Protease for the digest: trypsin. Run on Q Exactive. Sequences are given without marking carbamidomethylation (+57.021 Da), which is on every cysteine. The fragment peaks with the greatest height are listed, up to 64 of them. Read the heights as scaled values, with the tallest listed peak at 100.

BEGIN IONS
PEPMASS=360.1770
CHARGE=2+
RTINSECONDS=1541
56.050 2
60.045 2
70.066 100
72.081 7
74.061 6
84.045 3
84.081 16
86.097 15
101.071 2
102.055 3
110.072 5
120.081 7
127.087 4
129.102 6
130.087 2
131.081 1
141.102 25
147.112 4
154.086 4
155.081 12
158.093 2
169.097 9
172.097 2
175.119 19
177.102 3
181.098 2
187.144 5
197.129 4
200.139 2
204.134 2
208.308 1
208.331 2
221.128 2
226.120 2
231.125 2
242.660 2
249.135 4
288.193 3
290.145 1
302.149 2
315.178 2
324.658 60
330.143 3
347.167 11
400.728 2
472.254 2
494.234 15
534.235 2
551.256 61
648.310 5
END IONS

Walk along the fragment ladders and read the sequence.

Precursor m/z = 360.1770, charge = 2+, neutral mass = 718.339 Da.

The y ladder begins at 19.018 (water plus a proton) and is read from the C-terminus:
y1 175.119: +156.101 = R
y2 290.145: +115.026 = D
y3 347.167: +57.022 = G
y4 494.234: +147.067 = F
y5 551.256: +57.022 = G
y6 648.310: +97.054 = P
Difference between MH+ and the last y ion: 71.04 = A

b ladder from the N-terminus, baseline proton = 1.007:
b2 169.097: +168.090 = a gap that could be A + P
b3 226.120: +57.023 = G

The matched peptide reads APGFGDR and has a calculated mass of 718.340 Da.

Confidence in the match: 99%
Identified fragments:
| m/z | ion |
|---|---|
| 70.066 | imm(P) |
| 120.081 | imm(F) |
| 127.087 | int(PG-CO) |
| 141.102 | a2 |
| 155.081 | int(PG) |
| 158.093 | y1-NH3 |
| 169.097 | b2 |
| 175.119 | y1 |
| 226.120 | b3 |
| 290.145 | y2 |
| 302.149 | int(PGF) |
| 324.658 | y6++ |
| 330.143 | y3-NH3 |
| 347.167 | y3 |
| 494.234 | y4 |
| 534.235 | y5-NH3 |
| 551.256 | y5 |
| 648.310 | y6 |